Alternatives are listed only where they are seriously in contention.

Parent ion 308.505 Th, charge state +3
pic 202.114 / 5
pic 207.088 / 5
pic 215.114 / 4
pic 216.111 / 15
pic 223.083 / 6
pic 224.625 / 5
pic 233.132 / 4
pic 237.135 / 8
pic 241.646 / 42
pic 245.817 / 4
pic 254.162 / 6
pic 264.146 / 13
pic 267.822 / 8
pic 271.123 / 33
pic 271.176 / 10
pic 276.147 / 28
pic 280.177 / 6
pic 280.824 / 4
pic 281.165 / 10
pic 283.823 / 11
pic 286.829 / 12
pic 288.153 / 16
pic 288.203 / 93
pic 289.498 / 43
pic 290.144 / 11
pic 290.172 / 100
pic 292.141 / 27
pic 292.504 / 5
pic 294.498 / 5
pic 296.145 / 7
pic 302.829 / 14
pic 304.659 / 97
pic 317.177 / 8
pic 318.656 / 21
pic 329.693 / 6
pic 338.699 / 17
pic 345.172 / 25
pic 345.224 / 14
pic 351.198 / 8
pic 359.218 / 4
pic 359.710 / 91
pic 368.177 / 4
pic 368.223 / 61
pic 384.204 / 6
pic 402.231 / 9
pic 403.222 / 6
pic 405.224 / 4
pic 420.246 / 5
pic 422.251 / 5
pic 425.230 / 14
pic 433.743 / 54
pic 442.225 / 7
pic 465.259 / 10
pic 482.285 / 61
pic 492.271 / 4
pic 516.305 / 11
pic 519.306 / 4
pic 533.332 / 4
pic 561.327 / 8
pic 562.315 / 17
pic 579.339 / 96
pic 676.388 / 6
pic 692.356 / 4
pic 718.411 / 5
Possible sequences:
1. GMRPH[Carbamidomethyl]LR | 75%
Observed mass: 922.493 Da
Fragment annotation: 288.20: y2; 482.29: y3; 241.65: y3²⁺; 579.34: y4; 290.17: y4²⁺; 368.22: y5²⁺; 245.82: y5³⁺; 433.74: y6²⁺; 289.50: y6³⁺; 345.17: b3; 442.23: b4; 318.66: b5²⁺; 271.18: y2-NH3; 465.26: y3-NH3; 233.13: y3-NH3²⁺; 561.33: y4-H2O; 562.32: y4-NH3; 718.41: y5-NH3; 359.71: y5-NH3²⁺; 425.23: y6-NH3²⁺; 317.18: a3; 302.83: parent-NH3³⁺; 254.16: int. RP; 264.15: int. PH[Carbamidomethyl]-CO; 292.14: int. PH[Carbamidomethyl]; 405.22: int. PH[Carbamidomethyl]L

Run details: The sample originates from Galleria mellonella. Sample conditions: material: saliva; time: larva; medium: beeswax. The protease here was trypsin. Instrument: Q Exactive HF.